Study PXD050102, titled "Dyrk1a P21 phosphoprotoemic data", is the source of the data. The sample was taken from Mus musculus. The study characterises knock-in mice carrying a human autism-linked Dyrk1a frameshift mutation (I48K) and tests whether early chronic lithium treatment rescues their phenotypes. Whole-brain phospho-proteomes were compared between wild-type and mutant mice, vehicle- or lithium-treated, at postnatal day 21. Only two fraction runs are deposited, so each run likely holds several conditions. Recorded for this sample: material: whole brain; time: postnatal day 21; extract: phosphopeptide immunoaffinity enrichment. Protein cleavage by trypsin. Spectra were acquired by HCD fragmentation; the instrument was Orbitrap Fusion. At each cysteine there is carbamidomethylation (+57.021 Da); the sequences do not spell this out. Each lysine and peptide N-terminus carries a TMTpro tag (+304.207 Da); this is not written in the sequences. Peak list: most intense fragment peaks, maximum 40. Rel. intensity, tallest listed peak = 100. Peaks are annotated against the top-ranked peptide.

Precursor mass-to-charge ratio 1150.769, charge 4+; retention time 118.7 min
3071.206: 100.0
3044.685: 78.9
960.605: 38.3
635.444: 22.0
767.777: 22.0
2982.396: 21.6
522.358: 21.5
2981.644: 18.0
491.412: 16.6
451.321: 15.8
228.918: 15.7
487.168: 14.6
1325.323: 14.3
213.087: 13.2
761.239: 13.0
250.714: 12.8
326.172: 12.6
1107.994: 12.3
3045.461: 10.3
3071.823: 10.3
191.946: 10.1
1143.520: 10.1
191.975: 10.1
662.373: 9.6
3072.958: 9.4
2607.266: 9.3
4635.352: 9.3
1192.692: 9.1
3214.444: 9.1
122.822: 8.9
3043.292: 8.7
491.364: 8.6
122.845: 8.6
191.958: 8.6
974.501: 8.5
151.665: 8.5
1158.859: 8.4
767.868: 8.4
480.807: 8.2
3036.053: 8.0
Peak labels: 451.321 [y1+], 522.358 [y2+], 635.444 [y3+], 960.605 [y6+], 480.807 [y6++], 1192.692 [y8+], 662.373 [b3+], 974.501 [b6+], 326.172 [internal PDI]
Best candidate: IDEPNTPY[Phospho]HNM[Oxidation]IGDDEDAYSDSEGNEVMTPDILAK
P(correct): 25%
Close rivals: IDEPNTPYHNM[Oxidation]IGDDEDAY[Phospho]SDSEGNEVMTPDILAK, probability 10%; IDEPNTPYHNM[Oxidation]IGDDEDAYS[Phospho]DSEGNEVMTPDILAK, probability 10%; IDEPNTPYHNM[Oxidation]IGDDEDAYSDS[Phospho]EGNEVMTPDILAK, probability 10%
The site of the modification is ambiguous.